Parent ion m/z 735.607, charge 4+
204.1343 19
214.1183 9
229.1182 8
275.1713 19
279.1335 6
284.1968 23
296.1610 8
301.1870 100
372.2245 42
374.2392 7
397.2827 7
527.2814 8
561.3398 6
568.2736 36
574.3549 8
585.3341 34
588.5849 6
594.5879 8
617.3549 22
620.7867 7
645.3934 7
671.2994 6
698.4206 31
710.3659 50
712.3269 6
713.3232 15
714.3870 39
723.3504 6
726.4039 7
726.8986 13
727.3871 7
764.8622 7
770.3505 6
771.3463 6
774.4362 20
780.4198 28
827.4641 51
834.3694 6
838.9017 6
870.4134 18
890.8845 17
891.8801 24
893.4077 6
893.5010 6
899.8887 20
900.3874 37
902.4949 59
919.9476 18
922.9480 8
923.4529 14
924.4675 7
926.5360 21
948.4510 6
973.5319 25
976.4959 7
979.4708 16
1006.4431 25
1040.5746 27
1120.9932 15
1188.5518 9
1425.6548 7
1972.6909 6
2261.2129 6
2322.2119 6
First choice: [+43.0058]-NHKEEMSQLTGQNSGDVNVEINVAPGK selected as M+1
Reliability: fairly high, 90%
Formula: C120H196N38O46S | Theoretical neutral mass: 2937.3887 Da | Intensity explained: 36% | Cleavages seen: 9 of 26 | Species: Homo sapiens | Observed mass: 2938.399 Da (M+1 peak) | Stretches of unproven order: N1-D16, N22-V23, G26-K27
Explained peaks:
204.13 → y_2
301.19 → y_3
372.22 → y_4
585.33 → y_6
698.42 → y_7
827.46 → y_8
926.54 → y_9
1040.57 → y_10
900.39 → b_16 2+
1120.99 → b_20 2+
891.88 → b_16-NH3 2+

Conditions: Sample species: Homo sapiens. Experimental condition: strain: A549; material: cells; treatment: TNF-alpha; extract: FLAG-TNF receptor complex pull-down, in-gel digestion; method: SILAC labelling; fraction: 4. Digested with trypsin. Fragment ions were generated by HCD.